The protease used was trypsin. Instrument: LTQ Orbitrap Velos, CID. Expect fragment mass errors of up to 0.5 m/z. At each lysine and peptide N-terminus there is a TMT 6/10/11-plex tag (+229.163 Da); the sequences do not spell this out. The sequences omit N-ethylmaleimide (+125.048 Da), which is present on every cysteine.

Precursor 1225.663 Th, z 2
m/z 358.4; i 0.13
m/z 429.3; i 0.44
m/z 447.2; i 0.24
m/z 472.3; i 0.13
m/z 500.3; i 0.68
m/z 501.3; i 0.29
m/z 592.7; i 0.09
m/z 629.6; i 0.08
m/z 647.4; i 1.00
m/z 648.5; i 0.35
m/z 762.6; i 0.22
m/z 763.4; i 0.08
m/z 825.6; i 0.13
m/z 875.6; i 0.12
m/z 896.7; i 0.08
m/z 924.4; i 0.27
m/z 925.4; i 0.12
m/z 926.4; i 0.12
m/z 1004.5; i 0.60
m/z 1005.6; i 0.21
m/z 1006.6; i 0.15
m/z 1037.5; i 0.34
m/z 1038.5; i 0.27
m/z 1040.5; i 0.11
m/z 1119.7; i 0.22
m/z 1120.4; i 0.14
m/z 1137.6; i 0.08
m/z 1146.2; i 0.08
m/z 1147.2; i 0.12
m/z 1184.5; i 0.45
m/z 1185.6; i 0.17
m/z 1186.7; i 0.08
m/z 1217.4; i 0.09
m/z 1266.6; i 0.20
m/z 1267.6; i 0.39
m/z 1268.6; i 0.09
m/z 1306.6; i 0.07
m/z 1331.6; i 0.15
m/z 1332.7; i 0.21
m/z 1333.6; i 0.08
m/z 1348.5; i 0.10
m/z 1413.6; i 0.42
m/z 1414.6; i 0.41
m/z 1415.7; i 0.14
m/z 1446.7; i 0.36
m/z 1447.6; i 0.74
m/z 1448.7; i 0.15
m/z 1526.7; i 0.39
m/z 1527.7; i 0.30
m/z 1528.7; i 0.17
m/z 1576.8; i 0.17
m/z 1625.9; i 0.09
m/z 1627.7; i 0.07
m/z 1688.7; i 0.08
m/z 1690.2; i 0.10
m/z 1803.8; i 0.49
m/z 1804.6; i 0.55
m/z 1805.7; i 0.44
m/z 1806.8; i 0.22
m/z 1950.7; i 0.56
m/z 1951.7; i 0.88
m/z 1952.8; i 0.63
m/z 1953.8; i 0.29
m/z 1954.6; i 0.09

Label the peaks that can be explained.
647.4 [y4], 500.3 [b3], 1004.5 [y7], 1804.6 [b13 isotope], 1803.8 [b13], 1184.5 [b8], 429.3 [b2 or y2-H2O], 1413.6 [y10], 1414.6 [y10 isotope], 1526.7 [y11], 1446.7 [b10], 648.5 [y4 isotope], 1037.5 [b7], 1527.7 [y11 isotope], 501.3 [b3 isotope], 1038.5 [b7 isotope], 924.4 [b6], 447.2 [y2], 1119.7 [y8], 1005.6 [y7 isotope], 1266.6 [y9], 1185.6 [b8 isotope], 1331.6 [b9], 472.3 [a3], 925.4 [b6 isotope], 875.6 [y6], 1217.4 [prec-NH3(2+)], 1625.9 [y12], 1688.7 [b12]

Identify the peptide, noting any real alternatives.
* QAAPCVLFFDELDSIAK, 99%

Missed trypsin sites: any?
No missed cleavages.

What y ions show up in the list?
y2, y4, y6, y7, y8, y9, y10, y11 and y12.

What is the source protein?
Transitional endoplasmic reticulum ATPase (Vcp, Q01853), residues 568 to 584.